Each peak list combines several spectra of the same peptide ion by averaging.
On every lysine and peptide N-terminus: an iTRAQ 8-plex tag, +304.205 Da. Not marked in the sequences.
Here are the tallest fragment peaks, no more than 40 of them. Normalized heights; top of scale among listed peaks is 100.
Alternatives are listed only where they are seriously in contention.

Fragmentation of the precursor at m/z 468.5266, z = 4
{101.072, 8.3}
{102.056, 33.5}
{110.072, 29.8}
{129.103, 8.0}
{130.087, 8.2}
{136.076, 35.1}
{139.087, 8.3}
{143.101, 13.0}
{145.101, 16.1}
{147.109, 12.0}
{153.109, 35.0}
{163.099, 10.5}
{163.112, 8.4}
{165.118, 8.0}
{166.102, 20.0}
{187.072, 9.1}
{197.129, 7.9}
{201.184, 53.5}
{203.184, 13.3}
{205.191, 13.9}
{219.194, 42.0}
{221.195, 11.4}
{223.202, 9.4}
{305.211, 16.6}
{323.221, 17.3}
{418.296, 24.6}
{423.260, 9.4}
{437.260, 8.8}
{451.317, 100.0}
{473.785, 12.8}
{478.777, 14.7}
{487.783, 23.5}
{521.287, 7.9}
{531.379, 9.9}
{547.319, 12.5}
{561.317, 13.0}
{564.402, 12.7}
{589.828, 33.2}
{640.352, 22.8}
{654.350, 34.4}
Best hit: TDRPVTFGELK
Est. probability: 0.99
Competing matches: n/a
Modified residues: only the fixed ones; Calculated monoisotopic mass: 1870.0774 Da; Backbone bonds with an ion: 7 of 10; Source protein: Cyclic di-GMP-binding protein (bcsB, P37652); Taxon: Escherichia coli
Ion assignments:
y1: 451.317
y2: 564.402
b2: 521.287
b5++: 437.260
b6++: 487.783
b7++: 561.317
b8++: 589.828
b9++: 654.350
b6-H2O++: 478.777
immonium E: 102.056
cleaved tag: 305.211

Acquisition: Source species: Escherichia coli. MS/MS fragmentation: HCD.